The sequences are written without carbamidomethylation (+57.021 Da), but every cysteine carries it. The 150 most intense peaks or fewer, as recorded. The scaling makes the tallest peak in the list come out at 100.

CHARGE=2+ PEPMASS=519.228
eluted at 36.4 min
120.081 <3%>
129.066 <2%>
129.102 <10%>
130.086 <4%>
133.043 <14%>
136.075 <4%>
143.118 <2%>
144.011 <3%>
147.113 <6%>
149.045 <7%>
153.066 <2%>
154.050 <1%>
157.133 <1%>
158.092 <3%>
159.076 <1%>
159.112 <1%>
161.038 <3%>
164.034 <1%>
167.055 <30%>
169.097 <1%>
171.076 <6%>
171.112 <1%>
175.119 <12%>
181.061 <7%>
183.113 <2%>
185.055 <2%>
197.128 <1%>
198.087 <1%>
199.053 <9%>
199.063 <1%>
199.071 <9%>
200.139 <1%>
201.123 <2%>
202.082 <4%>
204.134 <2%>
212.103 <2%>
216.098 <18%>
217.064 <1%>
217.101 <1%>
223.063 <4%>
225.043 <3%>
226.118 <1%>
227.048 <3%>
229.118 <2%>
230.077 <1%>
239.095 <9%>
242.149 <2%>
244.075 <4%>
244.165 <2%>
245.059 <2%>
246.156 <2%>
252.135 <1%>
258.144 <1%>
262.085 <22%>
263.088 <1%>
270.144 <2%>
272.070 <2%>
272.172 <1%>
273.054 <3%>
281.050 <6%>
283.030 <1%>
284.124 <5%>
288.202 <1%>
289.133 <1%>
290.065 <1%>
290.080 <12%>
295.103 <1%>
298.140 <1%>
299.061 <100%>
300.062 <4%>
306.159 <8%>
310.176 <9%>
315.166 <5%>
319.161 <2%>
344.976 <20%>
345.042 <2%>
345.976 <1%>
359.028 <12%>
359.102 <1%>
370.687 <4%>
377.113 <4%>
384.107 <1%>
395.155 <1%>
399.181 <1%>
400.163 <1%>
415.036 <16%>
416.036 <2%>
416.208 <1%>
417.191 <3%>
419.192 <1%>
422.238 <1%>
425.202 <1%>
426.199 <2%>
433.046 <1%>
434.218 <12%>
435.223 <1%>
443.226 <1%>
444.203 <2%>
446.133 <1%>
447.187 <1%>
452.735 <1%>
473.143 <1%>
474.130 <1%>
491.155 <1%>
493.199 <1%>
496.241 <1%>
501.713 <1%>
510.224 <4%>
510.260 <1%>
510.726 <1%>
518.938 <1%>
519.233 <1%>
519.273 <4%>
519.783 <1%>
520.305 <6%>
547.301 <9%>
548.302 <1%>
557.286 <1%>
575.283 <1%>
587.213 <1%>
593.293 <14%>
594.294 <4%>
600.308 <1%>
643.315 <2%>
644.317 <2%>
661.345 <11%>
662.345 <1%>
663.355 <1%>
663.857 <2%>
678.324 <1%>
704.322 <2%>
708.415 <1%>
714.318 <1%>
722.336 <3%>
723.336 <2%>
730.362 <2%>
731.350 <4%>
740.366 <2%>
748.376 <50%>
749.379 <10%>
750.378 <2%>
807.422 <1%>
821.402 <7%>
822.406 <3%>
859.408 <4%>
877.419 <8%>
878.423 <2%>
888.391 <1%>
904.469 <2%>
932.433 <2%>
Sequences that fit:
* CESNLQMR, 99%
Calculated mass: 1036.4430 Da; Matched intensity: 32%; Cleavages seen: 7 of 7; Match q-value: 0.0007; Organism: Homo sapiens; Neutral mass: 1036.441 Da; Residues whose order the peaks leave open: none
Marked peaks: 133.043 -> a1; 158.092 -> y1-NH3; 175.119 -> y1; 262.085 -> a2; 263.088 -> a2 isotope; 272.070 -> b2-H2O; 289.133 -> y2-NH3; 290.080 -> b2; 306.159 -> y2; 315.166 -> internal-SNL; 359.102 -> b3-H2O; 377.113 -> b3; 416.208 -> y3-H2O; 417.191 -> y3-NH3; 434.218 -> y3; 435.223 -> y3 isotope; 443.226 -> internal-SNLQ; 473.143 -> b4-H2O; 474.130 -> b4-NH3; 491.155 -> b4; 510.224 -> p-H2O++; 510.726 -> p-H2O++ isotope; 547.301 -> y4; 548.302 -> y4 isotope; 587.213 -> b5-NH3; 644.317 -> y5-NH3; 661.345 -> y5; 662.345 -> y5 isotope; 730.362 -> y6-H2O; 731.350 -> y6-NH3; 748.376 -> y6; 749.379 -> y6 isotope; 750.378 -> y6 2nd isotope; 859.408 -> y7-H2O; 877.419 -> y7; 878.423 -> y7 isotope

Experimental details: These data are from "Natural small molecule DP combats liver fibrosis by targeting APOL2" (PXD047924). Sample species: Homo sapiens. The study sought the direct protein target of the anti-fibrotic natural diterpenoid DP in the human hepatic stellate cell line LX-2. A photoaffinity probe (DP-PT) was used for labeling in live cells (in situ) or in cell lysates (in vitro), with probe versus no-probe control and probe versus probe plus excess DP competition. Sample conditions: strain: LX-2; material: hepatic stellate cells (live-cell labeling); comparison: 20 µM DP-PT probe versus 20 µM DP-PT probe plus 100 µM DP. Proteins were cut into peptides with trypsin. Spectra were acquired by HCD fragmentation; the instrument was Q Exactive.